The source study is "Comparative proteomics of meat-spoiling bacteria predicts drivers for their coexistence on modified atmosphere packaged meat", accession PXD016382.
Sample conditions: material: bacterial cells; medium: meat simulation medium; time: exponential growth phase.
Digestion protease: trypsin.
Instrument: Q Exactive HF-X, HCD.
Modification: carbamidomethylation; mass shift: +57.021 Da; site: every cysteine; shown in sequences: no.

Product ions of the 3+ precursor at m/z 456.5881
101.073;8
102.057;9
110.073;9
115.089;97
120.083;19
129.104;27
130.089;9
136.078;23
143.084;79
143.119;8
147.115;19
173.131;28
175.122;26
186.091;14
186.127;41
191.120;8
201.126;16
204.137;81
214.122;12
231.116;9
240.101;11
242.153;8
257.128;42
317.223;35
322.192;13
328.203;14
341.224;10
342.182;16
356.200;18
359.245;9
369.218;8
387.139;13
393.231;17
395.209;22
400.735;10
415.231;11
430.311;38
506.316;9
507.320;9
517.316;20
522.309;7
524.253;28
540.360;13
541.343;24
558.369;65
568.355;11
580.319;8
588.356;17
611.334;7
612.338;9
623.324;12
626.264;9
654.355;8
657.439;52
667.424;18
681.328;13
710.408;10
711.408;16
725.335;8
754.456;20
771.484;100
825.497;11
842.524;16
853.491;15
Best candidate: KGSTSYGVASALAR, probability 0.90
Chemical formula: C58H98N18O20 | Precursor mass error: +16.1 ppm | Explained intensity: 12% | From protein: L-lactate dehydrogenase (ldhL, A0A2X0QLU9) | Location: 226-239 | Neutral mass: 1366.742 Da | Order taken from the database: K1-G2, S3-G7, S10-A11, L12-A13
Labelled peaks: Imm-Y 136.08, y(1) 175.12, b(2) 186.13, b(4)-H2O 356.20, y(3) 359.25, y(5) 517.32, y(6) 588.36, b(7) 681.33
Looks chimeric with: AANVQLIGK [z=2] - b(2) 143.08, y(1) 147.12, y(2) 204.14, b(3) 257.13, y(3) 317.22, y(4) 430.31, y(5) 558.37, y(6) 657.44, y(7) 771.48, y(8) 842.52